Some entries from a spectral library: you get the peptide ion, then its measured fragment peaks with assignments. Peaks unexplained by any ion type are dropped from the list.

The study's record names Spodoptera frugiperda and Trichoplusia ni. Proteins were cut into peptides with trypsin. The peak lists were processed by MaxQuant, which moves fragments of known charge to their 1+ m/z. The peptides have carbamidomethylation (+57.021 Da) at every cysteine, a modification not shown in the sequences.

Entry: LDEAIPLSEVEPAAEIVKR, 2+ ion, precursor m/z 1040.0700
183.149 2.3 "internal IP-CO"
201.086 2.4 "internal EA"
211.146 2.1 "internal IP"
229.118 9.5 "b2+"
316.116 9.6 "internal DEA"
358.162 7.9 "b3+"
427.220 4.5 "internal PLSE"
429.197 20.7 "b4+"
883.540 19.0 "y8+"
1012.578 7.6 "y9+"
1111.661 4.4 "y10+"
1240.682 2.8 "y11+"
1327.721 10.9 "y12+"
1537.854 100.0 "y14+"
Certainty: confident